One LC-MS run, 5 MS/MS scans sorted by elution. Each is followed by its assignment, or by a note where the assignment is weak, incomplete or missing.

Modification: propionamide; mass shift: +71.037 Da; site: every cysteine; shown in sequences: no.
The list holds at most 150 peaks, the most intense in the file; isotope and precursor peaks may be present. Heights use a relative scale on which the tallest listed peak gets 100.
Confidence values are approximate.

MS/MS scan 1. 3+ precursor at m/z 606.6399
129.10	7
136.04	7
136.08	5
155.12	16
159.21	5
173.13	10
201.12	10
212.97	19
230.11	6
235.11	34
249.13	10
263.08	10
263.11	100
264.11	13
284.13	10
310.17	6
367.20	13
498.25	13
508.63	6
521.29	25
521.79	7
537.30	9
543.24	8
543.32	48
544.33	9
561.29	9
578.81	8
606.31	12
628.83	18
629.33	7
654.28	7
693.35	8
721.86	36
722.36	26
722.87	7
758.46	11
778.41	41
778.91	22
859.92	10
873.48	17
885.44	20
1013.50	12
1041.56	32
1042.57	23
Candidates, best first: unassigned

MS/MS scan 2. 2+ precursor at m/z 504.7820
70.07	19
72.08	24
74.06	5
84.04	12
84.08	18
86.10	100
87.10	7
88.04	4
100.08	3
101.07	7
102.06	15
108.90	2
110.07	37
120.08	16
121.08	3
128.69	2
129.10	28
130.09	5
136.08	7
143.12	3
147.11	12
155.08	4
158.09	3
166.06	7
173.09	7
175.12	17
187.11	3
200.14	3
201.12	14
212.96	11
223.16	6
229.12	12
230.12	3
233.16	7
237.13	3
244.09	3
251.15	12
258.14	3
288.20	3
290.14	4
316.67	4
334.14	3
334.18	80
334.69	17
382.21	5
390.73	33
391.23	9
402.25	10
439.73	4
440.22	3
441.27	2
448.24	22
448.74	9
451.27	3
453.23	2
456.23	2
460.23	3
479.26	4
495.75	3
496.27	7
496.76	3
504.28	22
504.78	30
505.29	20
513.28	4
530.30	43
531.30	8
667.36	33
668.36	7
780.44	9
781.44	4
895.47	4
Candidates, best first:
#1 LDIHQNLR	99%
Elemental formula: C43H73N15O13; Bond coverage: 7 of 7; Protein: EPM2A interacting protein 1 (EPM2AIP1, A0AAA9T2N9); Location: 156-163
Peak annotations: y(1) (175.12), y(2) (288.20), y(3) (402.25), y(4) (530.30), y(5) (667.36), y(5)^2 (334.18), y(6) (780.44), y(6)^2 (390.73), y(7) (895.47), y(7)^2 (448.24), b(2) (229.12), b(4) (479.26), y(1)-NH3 (158.09), y(4)-NH3 (513.28), y(6)-NH3^2 (382.21), y(7)-NH3^2 (439.73), a(2) (201.12), a(4) (451.27), prec-NH3^2 (496.27), prec^2 (504.78), int(IH-CO) (223.16), int(IH) (251.15), immonium Q-NH3 (84.04), immonium L/I (86.10), immonium D (88.04), immonium Q (101.07), immonium H (110.07), immonium L/I isotope (87.10), b(2) isotope (230.12), y(5)^2 isotope (334.69), y(6)^2 isotope (391.23), y(7)^2 isotope (448.74), prec^2 isotope (505.29), y(4) isotope (531.30), y(5) isotope (668.36), y(6) isotope (781.44)

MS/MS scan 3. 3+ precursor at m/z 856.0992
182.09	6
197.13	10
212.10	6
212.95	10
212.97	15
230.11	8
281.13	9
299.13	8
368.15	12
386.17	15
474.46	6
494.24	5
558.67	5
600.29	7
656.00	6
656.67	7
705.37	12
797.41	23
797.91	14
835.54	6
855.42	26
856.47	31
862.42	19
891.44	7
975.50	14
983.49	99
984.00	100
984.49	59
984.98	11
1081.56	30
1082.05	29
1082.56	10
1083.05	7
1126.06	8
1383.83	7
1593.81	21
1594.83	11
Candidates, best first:
#1 AASSSPVPSSTPSPSLHLGSTEEAIR as its M+1 isotope	90%
Elemental formula: C108H177N31O41; Bond coverage: 8 of 25; Protein: SDPR protein (CAVIN2, Q17QZ6); Location: 63-88
Peak annotations: y(8) (862.42), y(9) (975.50), y(13)^2 (705.37), y(15) (1593.81), y(15)^2 (797.41), y(17)^2 (891.44), y(19)^2 (983.49), y(21)^2 (1081.56), b(3) (230.11), b(7) (600.29), b(3)-H2O (212.10), b(4)-H2O (299.13), b(5)-H2O (386.17), int(PV) (197.13), y(15)^2 isotope (797.91), y(19)^2 isotope (984.00), y(19)^2 2nd isotope (984.49), y(21)^2 isotope (1082.05), y(21)^2 2nd isotope (1082.56), y(21)^2 3rd isotope (1083.05), y(15) isotope (1594.83)

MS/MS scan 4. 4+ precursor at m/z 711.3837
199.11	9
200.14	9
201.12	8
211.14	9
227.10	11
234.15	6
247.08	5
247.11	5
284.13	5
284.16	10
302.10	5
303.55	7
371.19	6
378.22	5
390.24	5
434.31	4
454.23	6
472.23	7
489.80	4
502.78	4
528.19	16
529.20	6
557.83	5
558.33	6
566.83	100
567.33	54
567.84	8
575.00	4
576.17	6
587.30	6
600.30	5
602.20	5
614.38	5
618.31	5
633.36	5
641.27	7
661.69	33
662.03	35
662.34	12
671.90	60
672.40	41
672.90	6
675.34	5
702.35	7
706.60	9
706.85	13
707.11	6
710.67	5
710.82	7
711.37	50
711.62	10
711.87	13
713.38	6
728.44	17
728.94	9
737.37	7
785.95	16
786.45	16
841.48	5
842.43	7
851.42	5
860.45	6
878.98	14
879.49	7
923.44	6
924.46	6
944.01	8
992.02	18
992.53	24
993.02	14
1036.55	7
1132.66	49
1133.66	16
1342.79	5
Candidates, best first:
#1 STLSTAGLEPEGEDLPIPGAHRPGVITK	90%
Elemental formula: C124H204N34O42; Bond coverage: 9 of 27; Protein: 10-formyltetrahydrofolate dehydrogenase (ALDH1L1, E1BMG9); Location: 247-274
Peak annotations: y(6) (614.38), y(9)^2 (489.80), y(11) (1132.66), y(11)^2 (566.83), y(11)^3 (378.22), y(13) (1342.79), y(13)^2 (671.90), y(14)^2 (728.44), y(15)^2 (785.95), y(17)^2 (878.98), y(19)^2 (992.02), y(19)^3 (661.69), b(7) (618.31), b(9) (860.45), y(11)-H2O^2 (557.83), y(11)-NH3^2 (558.33), y(16)-H2O^2 (841.48), b(3)-H2O (284.16), b(4)-H2O (371.19), b(5)-H2O (472.23), b(7)-H2O (600.30), b(8)-H2O (713.38), b(9)-H2O (842.43), prec^4 (711.37), int(EP-CO) (199.11), int(LS) (201.12), int(LP) (211.14), int(EP) (227.10), int(GED) (302.10), int(PEGED) (528.19), int(PEGEDL) (641.27), int(PEGED) isotope (529.20), y(11)^2 isotope (567.33), y(11)^2 2nd isotope (567.84), y(19)^3 isotope (662.03), y(13)^2 isotope (672.40), y(13)^2 2nd isotope (672.90), prec^4 isotope (711.62), y(14)^2 isotope (728.94), y(15)^2 isotope (786.45), y(17)^2 isotope (879.49), y(19)^2 isotope (992.53), y(19)^2 2nd isotope (993.02), y(11) isotope (1133.66)

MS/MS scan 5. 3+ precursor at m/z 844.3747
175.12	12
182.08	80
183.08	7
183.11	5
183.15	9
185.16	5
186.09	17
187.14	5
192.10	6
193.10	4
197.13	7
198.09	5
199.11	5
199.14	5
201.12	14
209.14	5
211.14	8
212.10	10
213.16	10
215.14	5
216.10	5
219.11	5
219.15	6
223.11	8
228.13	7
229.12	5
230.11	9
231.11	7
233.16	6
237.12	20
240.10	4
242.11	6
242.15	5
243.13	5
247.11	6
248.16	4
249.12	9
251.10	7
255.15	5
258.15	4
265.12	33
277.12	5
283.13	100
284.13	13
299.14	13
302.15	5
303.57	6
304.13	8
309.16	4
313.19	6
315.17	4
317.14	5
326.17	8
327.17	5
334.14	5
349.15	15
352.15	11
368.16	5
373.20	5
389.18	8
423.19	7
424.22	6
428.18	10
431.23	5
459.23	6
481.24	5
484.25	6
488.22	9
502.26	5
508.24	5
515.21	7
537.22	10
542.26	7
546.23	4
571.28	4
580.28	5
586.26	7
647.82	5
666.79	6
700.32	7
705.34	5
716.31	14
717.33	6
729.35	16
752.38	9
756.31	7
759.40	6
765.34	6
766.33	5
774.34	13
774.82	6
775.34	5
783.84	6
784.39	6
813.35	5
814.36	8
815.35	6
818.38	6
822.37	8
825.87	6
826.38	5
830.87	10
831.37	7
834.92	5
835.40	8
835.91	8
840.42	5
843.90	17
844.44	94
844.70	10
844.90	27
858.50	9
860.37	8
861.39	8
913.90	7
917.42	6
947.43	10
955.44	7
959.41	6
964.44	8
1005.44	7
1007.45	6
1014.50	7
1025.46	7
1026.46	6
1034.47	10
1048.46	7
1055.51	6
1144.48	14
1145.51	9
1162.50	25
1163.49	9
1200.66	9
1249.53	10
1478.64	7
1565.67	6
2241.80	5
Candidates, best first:
#1 GQYVHMGSSGSASTQSLFTASYTY as its M+1 isotope	75%
#2 GQYVHMGSSGSASTQ[Deamidated]SLFTASYTY	10%
Protein: Fructose-bisphosphate aldolase B (ALDOB, Q3T0S5); Location: 341-364
Peak annotations (best match): y(1) (182.08), y(2) (283.13), b(2) (186.09), b(3) (349.15), b(6) (716.31), b(8) (860.37), b(11)^2 (546.23), b(12) (1162.50), b(13) (1249.53), b(15) (1478.64), b(16) (1565.67), y(2)-H2O (265.12), y(3)-H2O (428.18), y(4)-H2O (515.21), y(9)-H2O (1034.47), b(7)-NH3 (756.31), b(11)-H2O^2 (537.22), b(12)-H2O (1144.48), b(14)-H2O^2 (666.79), b(16)-H2O^2 (774.34), b(16)-NH3^2 (774.82), b(17)-H2O^2 (830.87), int(SL-H2O) (183.11), int(QS-H2O) (198.09), int(SL) (201.12), int(TQ-H2O) (212.10), int(QS) (216.10), int(SY-CO) (223.11), int(TQ) (230.11), int(FT-H2O) (231.11), int(FT) (249.12), int(SY) (251.10), int(STQ-H2O) (299.14), int(STQ) (317.14), int(SYT-H2O) (334.14), int(SYT) (352.15), int(TASY) (423.19), y(1) isotope (183.08), y(2) isotope (284.13), b(17)-H2O^2 isotope (831.37)

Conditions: The sample was taken from Bos taurus. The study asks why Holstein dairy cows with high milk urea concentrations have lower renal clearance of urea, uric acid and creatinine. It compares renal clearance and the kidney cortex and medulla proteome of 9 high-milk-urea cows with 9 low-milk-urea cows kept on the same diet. The sample: strain: German Holstein; material: kidney cortex and medulla; medium: total mixed ration, 15% crude protein. Digestion of the proteins employed trypsin. Spectra were acquired on Q Exactive HF.